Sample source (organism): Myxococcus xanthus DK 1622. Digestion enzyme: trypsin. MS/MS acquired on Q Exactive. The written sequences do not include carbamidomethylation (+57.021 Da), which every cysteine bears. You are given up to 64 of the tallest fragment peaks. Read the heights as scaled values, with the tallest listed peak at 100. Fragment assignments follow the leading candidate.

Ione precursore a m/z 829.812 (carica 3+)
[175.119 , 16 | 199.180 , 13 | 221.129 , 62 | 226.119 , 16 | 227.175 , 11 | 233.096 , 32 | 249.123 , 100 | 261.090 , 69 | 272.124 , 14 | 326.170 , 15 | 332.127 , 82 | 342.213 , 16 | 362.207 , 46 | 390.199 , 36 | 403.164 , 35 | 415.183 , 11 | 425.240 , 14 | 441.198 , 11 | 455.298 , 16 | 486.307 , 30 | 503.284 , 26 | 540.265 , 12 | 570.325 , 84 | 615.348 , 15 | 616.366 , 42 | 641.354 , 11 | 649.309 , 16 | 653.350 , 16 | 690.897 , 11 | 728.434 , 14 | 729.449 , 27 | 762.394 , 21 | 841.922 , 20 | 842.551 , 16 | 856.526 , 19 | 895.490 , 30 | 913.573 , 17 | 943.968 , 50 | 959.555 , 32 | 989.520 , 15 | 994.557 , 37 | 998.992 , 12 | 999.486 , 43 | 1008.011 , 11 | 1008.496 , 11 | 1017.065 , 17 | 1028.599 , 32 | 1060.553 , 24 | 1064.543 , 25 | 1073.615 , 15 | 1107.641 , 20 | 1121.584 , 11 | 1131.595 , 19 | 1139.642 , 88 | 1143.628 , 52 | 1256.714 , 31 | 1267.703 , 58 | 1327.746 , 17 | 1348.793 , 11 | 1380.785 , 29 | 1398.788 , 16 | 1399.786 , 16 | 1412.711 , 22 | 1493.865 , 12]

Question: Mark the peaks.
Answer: 175.119 y1 +R | 486.307 y4 +PTL | 615.348 y5 +E | 728.434 y6 +L | 856.526 y7 +K | 1139.642 y10 +PAD | 1267.703 y12 +GA | 1380.785 y13 +L | 690.897 y13++ | 1493.865 y14 +I | 959.555 y18++ | 1017.065 y19++ +D | 1073.615 y20++ +I | 342.213 b3 +KNV | 455.298 b4 +I | 570.325 b5 +D | 895.490 b8 +PLD | 994.557 b9 +V | 1107.641 b10 +I | 1348.793 b13 +LGA | 226.119 b2-NH3 | 326.170 int IDP | 425.240 int VIDP | 441.198 int DPLD

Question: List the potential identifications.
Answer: KNVIDPLDVILGAPADKLEPTLR [99%]

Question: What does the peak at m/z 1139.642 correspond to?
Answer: Ion y10 is the peak at m/z 1139.642: the last 10 residues (PADKLEPTLR), charge 1+.